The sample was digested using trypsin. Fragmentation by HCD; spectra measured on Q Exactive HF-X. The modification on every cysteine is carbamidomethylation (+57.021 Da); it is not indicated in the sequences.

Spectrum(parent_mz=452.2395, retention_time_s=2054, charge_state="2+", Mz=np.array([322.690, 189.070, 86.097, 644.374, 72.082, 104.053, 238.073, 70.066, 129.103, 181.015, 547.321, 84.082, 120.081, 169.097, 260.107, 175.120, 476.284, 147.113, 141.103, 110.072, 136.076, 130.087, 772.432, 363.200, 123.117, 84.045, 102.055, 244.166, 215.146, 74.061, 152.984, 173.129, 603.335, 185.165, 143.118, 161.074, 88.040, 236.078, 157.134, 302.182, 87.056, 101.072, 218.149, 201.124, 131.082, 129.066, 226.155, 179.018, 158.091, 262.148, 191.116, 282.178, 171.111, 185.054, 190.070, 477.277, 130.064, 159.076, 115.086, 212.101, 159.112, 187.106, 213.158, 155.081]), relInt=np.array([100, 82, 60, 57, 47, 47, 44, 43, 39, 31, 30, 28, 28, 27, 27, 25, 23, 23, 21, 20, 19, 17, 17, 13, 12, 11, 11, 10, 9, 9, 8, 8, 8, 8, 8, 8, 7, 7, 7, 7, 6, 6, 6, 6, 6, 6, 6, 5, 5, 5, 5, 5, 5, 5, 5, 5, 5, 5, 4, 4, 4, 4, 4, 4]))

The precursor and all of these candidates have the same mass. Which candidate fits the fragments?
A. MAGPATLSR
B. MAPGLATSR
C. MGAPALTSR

C = MGAPALTSR. Ion matches (b and y): 8 for A, 5 for B and 10 for C.

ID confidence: near certain
Peaks accounted for:
  70.066 Imm-P
  74.061 Imm-T
  86.097 Imm-L/I
  101.072 int(GA-CO)
  104.053 Imm-M
  129.066 int(GA)
  141.103 int(AP-CO)
  158.091 y1-NH3
  161.074 a2
  169.097 int(AP)
  175.120 y1
  189.070 b2
  260.107 b3
  262.148 y2
  322.690 y6^2+
  363.200 y3
  476.284 y4
  547.321 y5
  644.374 y6
  772.432 y8